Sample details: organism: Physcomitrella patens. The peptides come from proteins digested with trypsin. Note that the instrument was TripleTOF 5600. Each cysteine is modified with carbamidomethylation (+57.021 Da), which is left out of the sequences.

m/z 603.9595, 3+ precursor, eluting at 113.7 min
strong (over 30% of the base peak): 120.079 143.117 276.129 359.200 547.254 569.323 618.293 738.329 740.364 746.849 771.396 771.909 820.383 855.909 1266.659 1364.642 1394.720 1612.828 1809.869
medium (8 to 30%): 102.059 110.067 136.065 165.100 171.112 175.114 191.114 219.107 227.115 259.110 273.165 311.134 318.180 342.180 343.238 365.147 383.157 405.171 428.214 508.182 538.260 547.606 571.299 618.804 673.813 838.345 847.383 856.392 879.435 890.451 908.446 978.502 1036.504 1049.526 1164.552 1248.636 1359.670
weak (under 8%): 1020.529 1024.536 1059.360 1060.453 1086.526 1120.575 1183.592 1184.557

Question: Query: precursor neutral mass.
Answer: The expression (m/z − 1.00728) × 3 evaluates to 1808.857 Da.

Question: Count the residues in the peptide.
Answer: Number of residues: 16.

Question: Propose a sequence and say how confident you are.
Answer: VAFQEAAVRPSQS[+79.9663]PSR, good, 90%; alternatively VAFQEAAVRPS[+79.9663]QSPSR, speculative, 10%
The doubt is over which residue is modified.

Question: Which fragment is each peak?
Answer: 120.079 (immonium F), 143.117 (a2), 171.112 (b2), 318.180 (b3), 342.180 (y3-17), 359.200 (y3), 508.182 (y4-18), 538.260 (y9-18^2+), 547.254 (y9^2+), 571.299 (precursor-98^3+), 618.293 (y11^2+), 673.813 (y12-18^2+), 738.329 (y13-17^2+), 740.364 (y7-98), 746.849 (y13^2+), 771.396 (y14-98^2+), 820.383 (y14^2+), 838.345 (y7), 847.383 (y15-17^2+), 855.909 (y15^2+), 1164.552 (y10), 1266.659 (b12-18), 1364.642 (y12), 1394.720 (y13-98), 1612.828 (y15-98), 1809.869 (precursor)

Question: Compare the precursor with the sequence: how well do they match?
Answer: The theoretical value, m/z 603.9596, yields a relative error of -0.2 ppm.

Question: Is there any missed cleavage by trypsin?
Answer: No, none.

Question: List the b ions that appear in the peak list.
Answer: b2 and b3.